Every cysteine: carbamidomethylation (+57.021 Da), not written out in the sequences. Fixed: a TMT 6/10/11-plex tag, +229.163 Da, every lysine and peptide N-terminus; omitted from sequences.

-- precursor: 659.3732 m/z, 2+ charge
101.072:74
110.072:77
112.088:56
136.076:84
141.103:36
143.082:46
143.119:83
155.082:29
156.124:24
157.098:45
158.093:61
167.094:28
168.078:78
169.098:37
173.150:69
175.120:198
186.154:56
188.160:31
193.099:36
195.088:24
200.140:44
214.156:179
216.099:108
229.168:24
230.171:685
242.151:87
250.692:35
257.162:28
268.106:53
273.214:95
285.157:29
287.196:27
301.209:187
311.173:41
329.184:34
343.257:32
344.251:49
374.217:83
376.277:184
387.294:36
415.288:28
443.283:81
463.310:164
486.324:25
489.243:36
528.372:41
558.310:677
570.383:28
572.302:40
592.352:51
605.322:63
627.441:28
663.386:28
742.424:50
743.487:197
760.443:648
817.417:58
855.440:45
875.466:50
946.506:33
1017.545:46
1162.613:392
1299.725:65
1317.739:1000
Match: AAADPAQ(deam)SK
Estimated confidence: 0.99
Other contenders: none in contention
Mods: deamidation on Q7
Theoretical neutral mass: 1316.7342 Da
Explained intensity: 57%
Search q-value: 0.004
Precursor neutral mass: 1316.732 Da
Peak assignments: 230.171 (cleaved tag), 273.214 (a1), 301.209 (b1), 344.251 (a2), 376.277 (y1), 415.288 (a3), 443.283 (b3), 463.310 (y2), 558.310 (b4), 592.352 (y3), 663.386 (y4), 760.443 (y5), 855.440 (b7), 875.466 (y6), 946.506 (y7), 1017.545 (y8), 1317.739 (parent)

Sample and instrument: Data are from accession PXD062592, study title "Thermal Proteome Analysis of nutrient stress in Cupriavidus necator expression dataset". The sample under study is from Cupriavidus necator H16. Sample conditions: strain: H16; material: cells. The peptides come from proteins digested with trypsin. The mass spectrometer was Q Exactive. Fragment peaks have been charge-reduced to 1+ wherever their charge could be determined.